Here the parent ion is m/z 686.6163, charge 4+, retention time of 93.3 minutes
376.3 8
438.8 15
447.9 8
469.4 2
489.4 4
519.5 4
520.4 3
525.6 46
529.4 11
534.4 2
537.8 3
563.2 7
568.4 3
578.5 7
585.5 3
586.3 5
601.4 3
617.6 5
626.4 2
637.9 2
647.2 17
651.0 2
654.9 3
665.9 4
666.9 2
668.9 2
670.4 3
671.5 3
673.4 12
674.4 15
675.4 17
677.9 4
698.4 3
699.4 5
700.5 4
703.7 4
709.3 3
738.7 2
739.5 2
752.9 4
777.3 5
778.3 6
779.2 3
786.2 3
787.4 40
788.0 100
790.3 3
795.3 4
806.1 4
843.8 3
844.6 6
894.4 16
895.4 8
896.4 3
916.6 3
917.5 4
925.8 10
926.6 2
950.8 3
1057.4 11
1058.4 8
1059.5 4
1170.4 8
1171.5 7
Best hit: [+229.1629]-C[+57.0215]SAC[+57.0215]SVYIPALHSSVQQHLK[+229.1629]
Confidence in the match: 99%
Modifications: a TMT 6/10/11-plex tag on the N-terminus, carbamidomethylation on C1, carbamidomethylation on C4 and a TMT 6/10/11-plex tag on K20 | Elemental formula: C114[13C]8H197N31[15N]2O34S2 | Mass error: +0.4 ppm | Share of listed intensity explained: 39% | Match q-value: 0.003 | Source protein: DBIRD complex subunit ZNF326 (ZNF326, Q5BKZ1) | Order not shown by the fragments: C1-S5, P9-L11, H12-Q17
Identified fragments:
y1	376.3
y2	489.4
y12(3+)	525.6
b7(2+)	529.4
y3	626.4
y9(2+)	647.2
b5-18	777.3
y12(2+)	787.4
b5	795.3
b6	894.4
b6 iso1	895.4
y14(2+)	925.8
b7	1057.4
b7 iso1	1058.4
b8	1170.4
b8 iso1	1171.5

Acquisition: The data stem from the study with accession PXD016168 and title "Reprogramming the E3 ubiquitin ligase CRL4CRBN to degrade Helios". The sample is from Homo sapiens. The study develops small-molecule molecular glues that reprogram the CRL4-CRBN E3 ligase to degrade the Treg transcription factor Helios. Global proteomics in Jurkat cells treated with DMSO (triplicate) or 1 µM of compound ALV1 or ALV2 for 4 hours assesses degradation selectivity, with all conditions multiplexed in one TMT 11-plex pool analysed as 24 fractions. Sample conditions: run type: fraction series; strain: Jurkat; material: cells; health: T-cell acute lymphoblastic leukemia cell line; time: 4 hours; tmt channels: vehicle (DMSO) x3, ALV1 1 µM, ALV2 1 µM; fraction: 1. Digestion enzyme: trypsin. Fragmentation: CID; instrument: Orbitrap Fusion Lumos. Fragment m/z values are accurate only to about 0.5.